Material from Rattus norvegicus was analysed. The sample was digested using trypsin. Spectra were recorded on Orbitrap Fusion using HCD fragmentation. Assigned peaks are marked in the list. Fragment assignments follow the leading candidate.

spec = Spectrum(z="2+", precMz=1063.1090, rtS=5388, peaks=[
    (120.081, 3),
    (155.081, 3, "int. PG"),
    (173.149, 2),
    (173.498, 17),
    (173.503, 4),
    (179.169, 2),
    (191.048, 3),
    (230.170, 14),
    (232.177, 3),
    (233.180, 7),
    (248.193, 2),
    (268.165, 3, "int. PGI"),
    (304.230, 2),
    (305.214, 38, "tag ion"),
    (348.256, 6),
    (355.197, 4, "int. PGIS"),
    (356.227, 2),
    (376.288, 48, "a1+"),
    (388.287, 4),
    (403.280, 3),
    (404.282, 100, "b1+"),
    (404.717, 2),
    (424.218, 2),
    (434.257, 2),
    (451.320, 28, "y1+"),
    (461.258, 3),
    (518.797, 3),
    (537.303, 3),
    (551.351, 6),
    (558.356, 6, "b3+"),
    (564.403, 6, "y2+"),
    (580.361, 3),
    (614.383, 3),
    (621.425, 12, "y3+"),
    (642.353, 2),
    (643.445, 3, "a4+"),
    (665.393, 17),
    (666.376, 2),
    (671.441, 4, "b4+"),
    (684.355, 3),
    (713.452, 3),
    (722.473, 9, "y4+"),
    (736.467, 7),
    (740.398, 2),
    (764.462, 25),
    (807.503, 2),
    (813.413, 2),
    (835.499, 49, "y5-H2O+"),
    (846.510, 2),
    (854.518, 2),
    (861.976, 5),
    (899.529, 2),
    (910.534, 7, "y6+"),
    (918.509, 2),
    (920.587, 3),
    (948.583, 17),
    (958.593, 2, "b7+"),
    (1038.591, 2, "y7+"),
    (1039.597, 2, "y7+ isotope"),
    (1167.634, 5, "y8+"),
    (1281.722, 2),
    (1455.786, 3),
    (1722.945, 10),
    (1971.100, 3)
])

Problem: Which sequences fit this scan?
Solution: (+304.21)-VPGISSIEQGMTGLK(+304.21)
Posterior probability: 0.99

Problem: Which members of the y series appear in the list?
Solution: y1, y2, y3, y4, y6, y7 and y8.

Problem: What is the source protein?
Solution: YTH domain-containing family protein (Ythdf3, A6IH99), residues 184 to 198.

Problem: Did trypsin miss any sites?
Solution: None were missed.

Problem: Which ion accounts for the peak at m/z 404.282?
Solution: m/z 404.282 is assigned as b1+, that is, the first residue (V), charge 1+.